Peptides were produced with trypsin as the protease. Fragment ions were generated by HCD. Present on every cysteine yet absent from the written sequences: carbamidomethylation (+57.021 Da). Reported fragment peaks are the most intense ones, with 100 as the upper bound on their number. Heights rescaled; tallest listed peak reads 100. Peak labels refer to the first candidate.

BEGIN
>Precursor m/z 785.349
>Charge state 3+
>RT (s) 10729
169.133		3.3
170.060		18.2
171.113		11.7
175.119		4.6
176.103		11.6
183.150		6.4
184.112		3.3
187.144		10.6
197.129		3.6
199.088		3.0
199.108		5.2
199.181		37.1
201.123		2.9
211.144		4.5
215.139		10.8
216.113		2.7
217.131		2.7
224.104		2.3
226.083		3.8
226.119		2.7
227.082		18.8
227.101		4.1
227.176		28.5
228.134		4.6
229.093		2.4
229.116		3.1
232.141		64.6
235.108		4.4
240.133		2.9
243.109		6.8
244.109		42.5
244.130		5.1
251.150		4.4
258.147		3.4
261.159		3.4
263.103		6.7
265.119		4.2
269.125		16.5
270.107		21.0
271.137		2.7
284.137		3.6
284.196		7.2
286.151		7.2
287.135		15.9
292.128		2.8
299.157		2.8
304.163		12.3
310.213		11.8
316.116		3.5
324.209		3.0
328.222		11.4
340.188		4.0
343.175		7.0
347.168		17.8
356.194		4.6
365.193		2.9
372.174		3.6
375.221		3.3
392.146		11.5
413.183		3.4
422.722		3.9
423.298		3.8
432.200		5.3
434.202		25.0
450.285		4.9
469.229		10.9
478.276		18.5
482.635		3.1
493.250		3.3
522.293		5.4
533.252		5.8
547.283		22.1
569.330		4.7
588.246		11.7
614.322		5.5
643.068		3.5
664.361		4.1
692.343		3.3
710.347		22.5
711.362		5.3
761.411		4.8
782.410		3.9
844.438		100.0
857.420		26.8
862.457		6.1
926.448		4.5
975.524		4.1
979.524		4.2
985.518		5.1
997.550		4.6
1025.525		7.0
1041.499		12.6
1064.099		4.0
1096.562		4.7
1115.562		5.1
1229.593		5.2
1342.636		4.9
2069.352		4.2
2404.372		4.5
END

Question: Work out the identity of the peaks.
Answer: 175.119 y1, 232.141 y2, 347.168 y3, 434.202 y4, 547.283 y5, 710.347 y6, 857.420 y7, 985.518 y8, 493.250 y8²⁺, 1229.593 y10, 244.109 b2, 343.175 b3, 692.343 y6-H2O, 1096.562 y9-H2O, 216.113 a2, 392.146 internal-FDE

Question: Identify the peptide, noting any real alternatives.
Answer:
  WGVFDEYNNDEKFYLSN[Deamidated]GR - 0.99

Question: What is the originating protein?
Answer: Calcium-activated chloride channel regulator 1 (CLCA1, A8K7I4), residues 163 to 181.

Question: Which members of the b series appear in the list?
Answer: b2 and b3.

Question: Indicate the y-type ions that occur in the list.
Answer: y1, y2, y3, y4, y5, y6, y7, y8 and y10.